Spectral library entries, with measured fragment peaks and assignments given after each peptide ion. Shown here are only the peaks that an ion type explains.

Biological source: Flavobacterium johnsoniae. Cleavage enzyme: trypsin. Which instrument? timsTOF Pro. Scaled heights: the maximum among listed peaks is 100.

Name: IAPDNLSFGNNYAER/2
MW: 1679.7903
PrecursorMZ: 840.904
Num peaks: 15
327.131 5 int(PDN)
440.210 7 int(PDNL)
538.260 2 y4
624.332 5 b6
652.302 2 y5
674.311 2 int(PDNLSF)
784.358 6 y14^2
823.376 15 y7
953.412 2 y8-NH3
970.442 12 y8
1057.469 24 y9
1284.588 3 y11
1478.672 11 y13-H2O
1496.681 100 y13
1680.782 25 precursor
P(correct): 99%

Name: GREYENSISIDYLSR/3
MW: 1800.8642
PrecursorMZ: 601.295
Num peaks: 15
262.150 4 y2
375.230 4 y3
466.215 6 b8-H2O^2
538.301 6 y4
635.288 8 b5
653.323 60 y5
749.319 12 b6
766.410 17 y6
818.345 37 b7-H2O
836.358 47 b7
853.440 100 y7
949.440 6 b8
966.521 7 y8
1018.458 16 b9-H2O
1036.472 9 b9
P(correct): 99%

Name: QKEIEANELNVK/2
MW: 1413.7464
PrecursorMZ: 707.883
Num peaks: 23
239.151 4 b2-H2O
360.227 5 y3
369.176 4 b3-NH3
386.203 5 b3
428.213 2 int(IEAN)
473.307 7 y4
481.278 3 b4-H2O
482.253 5 b4-NH3
499.284 2 b4
611.302 6 b5-NH3
634.824 3 b11^2
698.876 39 precursor-H2O^2
716.393 6 y6
770.406 2 y7-NH3
787.429 16 y7
916.474 23 y8
925.430 3 b8-NH3
1029.560 15 y9
1151.552 3 b10-H2O
1152.555 3 b10-NH3
1158.603 15 y10
1286.698 8 y11
1414.758 100 precursor
P(correct): 99%